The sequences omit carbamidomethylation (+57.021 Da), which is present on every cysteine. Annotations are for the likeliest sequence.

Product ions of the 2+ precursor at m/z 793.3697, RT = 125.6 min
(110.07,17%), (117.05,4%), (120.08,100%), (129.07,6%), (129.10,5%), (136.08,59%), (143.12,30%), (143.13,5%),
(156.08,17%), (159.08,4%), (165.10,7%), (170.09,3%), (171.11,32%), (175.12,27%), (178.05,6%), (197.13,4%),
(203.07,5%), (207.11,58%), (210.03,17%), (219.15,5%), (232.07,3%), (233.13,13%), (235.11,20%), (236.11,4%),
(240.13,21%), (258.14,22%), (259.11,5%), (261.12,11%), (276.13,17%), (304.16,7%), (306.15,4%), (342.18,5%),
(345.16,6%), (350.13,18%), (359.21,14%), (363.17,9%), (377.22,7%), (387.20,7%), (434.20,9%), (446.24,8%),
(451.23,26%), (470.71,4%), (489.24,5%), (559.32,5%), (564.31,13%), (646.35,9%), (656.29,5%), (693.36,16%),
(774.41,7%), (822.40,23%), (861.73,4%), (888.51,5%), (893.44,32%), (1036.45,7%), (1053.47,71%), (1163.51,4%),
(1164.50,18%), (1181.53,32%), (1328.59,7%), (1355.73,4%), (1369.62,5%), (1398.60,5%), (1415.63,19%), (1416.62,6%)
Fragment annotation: [(120.08, "F immonium"), (143.12, "a2"), (159.08, "AS internal"), (171.11, "b2"), (175.12, "y1"), (207.11, "SF-CO internal"), (235.11, "SF internal"), (240.13, "b3-H2O"), (258.14, "b3"), (276.13, "FQ internal"), (304.16, "y2"), (306.15, "ASF internal"), (345.16, "SFQ-H2O internal"), (363.17, "SFQ internal"), (387.20, "b4-H2O"), (434.20, "y3-NH3"), (451.23, "y3"), (564.31, "y4"), (693.36, "y5"), (822.40, "y6"), (893.44, "y7"), (1036.45, "y8-NH3"), (1053.47, "y8"), (1163.51, "y9-H2O"), (1164.50, "y9-NH3"), (1181.53, "y9"), (1328.59, "y10"), (1398.60, "y11-NH3"), (1415.63, "y11")]
Shortlist: {"VASFQCAEEIFER": "99%"}
Formula: C69H104N18O23S; Calculated monoisotopic mass: 1584.7242 Da; Precursor mass error: +0.4 ppm; Share of listed intensity explained: 68%; Bond coverage: 11 of 12; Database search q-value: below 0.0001; Source protein: Pentacotripeptide-repeat region of PRORP domain-containing protein (LtaPh_1616300, A0A640KE88); Organism: Leishmania tarentolae; Observed mass: 1584.725 Da

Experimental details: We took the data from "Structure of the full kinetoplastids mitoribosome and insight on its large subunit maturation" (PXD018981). Organisms in this study: Leishmania tarentolae and Trypanosoma cruzi cruzi. Peptides were produced with trypsin as the protease. Measured on Q Exactive (HCD).